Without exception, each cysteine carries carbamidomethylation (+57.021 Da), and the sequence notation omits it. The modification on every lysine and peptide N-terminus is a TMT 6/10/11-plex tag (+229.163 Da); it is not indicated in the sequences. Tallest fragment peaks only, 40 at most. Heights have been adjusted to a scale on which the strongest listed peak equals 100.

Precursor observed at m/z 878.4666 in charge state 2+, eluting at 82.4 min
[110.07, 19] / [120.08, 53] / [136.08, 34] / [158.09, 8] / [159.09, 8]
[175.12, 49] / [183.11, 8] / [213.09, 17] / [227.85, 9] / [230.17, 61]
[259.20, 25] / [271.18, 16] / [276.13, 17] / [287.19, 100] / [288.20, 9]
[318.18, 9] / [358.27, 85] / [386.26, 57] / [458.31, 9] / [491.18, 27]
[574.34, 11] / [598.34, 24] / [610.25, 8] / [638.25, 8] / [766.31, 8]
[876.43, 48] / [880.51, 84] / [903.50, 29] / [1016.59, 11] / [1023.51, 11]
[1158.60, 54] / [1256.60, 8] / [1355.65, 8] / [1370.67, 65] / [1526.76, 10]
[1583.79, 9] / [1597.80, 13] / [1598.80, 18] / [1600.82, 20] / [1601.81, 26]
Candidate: GVPDYDFQFGLIR - very strong
Modifications: only the fixed ones
Monoisotopic mass: 1754.9195 Da
Precursor mass error: -0.5 ppm
Matched intensity: 82%
Cleavages seen: 9 of 12
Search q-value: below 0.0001
Protein: Ubiquitin fusion degradation protein 1 homolog (Ufd1, Q9VTF9)
Position in protein: 262-274
Organism: Drosophila melanogaster
Measured neutral mass: 1754.919 Da
Residues whose order the peaks leave open: P3-D4, Y5-D6, Q8-F9
Assignments: 287.19 b1, 358.27 a2, 880.51 y7, 1370.67 y11, 230.17 intact tag, 386.26 b2, 1158.60 y9, 120.08 immonium F, 175.12 y1, 876.43 b6, 136.08 immonium Y, 491.18 PDYD internal, 259.20 a1, 598.34 b4, 213.09 PD internal, 276.13 FQ internal, 271.18 y2-NH3, 1023.51 b7, 458.31 y4, 288.20 y2, 318.18 FGL internal, 158.09 y1-NH3, 766.31 PDYDFQ internal, 638.25 PDYDF internal, 1355.65 b10, 1256.60 y10-NH3

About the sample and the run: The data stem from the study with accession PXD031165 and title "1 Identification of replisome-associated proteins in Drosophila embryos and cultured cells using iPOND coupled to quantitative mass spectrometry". Sampled organism(s): Drosophila melanogaster. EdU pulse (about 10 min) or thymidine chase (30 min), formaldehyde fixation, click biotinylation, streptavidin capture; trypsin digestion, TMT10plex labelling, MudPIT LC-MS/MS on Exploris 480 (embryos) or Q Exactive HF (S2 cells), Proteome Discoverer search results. Sample details: extract: iPOND streptavidin pull-down of EdU-labelled nascent chromatin; multiplexed conditions: EdU pulse and thymidine chase replicates. Enzymatic digestion was performed using trypsin. Dissociation method: HCD.